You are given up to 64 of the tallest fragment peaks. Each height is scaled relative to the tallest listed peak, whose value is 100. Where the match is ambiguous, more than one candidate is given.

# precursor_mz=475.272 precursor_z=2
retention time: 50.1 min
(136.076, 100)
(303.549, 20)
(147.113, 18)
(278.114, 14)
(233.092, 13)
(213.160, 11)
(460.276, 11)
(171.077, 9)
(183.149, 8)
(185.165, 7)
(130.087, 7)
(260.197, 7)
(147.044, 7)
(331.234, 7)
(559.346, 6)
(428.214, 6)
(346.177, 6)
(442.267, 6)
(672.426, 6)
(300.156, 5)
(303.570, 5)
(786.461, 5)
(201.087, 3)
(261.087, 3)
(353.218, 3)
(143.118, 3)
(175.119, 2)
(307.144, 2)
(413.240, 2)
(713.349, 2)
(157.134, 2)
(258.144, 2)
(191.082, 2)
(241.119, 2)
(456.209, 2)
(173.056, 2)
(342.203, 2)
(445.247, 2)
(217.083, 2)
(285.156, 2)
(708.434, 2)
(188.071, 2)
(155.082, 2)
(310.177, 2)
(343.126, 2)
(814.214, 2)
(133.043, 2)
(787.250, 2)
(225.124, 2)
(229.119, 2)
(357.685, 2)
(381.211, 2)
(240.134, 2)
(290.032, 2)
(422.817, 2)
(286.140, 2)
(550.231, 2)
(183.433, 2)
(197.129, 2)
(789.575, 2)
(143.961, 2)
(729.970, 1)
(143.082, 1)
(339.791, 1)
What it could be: {"YNLVEALK": "99%"}
Modified residues: none
Monoisotopic mass: 948.5280 Da
Matched intensity: 60%
Protein's organism: Equus caballus
Residues the ladder does not order: Y1-N2
Identified fragments: y1-17 (130.087) | Y immonium (136.076) | y1 (147.113) | internal LV-28 (185.165) | internal EA (201.087) | internal LV (213.160) | internal VE (229.119) | y2 (260.197) | b2-17 (261.087) | b2 (278.114) | internal VEA (300.156) | y3 (331.234) | internal LVE (342.203) | internal LVEA (413.240) | y4-18 (442.267) | y4 (460.276) | y5 (559.346) | y6 (672.426)

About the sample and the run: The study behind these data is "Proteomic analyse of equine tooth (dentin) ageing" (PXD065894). Sample: Equus caballus. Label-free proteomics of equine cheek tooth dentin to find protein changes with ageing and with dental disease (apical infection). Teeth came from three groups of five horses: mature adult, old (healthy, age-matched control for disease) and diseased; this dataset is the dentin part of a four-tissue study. The sample: material: dentin. Protein digestion was performed with trypsin. MS used: Q Exactive HF.